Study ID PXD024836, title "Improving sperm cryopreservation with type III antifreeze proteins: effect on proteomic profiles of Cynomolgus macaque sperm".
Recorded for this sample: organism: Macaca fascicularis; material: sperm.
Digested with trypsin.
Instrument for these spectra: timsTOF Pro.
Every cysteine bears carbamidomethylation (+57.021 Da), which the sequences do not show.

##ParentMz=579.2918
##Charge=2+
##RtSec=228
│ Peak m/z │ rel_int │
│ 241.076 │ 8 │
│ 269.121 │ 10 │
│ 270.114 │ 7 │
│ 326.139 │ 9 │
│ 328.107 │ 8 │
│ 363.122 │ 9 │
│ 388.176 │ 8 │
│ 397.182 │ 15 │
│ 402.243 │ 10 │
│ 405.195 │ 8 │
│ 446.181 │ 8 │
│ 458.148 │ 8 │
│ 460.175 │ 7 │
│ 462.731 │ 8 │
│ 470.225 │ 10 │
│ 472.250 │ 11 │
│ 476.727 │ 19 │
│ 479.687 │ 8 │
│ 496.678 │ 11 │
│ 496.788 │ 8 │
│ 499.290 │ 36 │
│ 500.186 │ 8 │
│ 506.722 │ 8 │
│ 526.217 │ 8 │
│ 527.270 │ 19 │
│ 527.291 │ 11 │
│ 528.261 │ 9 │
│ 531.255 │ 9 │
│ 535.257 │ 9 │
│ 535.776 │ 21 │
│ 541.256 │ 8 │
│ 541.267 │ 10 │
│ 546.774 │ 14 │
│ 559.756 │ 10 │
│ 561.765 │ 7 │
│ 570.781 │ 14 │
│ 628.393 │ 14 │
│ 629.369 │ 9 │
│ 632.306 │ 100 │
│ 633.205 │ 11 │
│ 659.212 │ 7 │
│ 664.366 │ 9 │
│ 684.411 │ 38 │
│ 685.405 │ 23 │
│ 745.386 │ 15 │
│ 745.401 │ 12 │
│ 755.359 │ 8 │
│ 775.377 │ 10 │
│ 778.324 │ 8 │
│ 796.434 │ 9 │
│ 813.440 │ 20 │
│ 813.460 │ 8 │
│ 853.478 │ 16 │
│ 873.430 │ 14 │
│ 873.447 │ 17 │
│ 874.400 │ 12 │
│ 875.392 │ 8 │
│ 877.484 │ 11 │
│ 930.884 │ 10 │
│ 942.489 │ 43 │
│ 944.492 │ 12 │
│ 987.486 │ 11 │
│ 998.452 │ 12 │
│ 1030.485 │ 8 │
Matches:
- SQEEGKPLGGR (prob. 99%)
Modified residues: none; Calculated mass: 1156.5836 Da; Mass error: -12.6 ppm; Share of listed intensity explained: 24%; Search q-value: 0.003; Neutral mass: 1156.569 Da
Ion assignments:
b3-NH3: 328.11
y4: 402.24
y5: 499.29
y10-NH3^2: 527.27
y10^2: 535.78
precursor-NH3^2: 570.78
y7: 684.41
y8-NH3: 796.43
y8: 813.46
y9: 942.49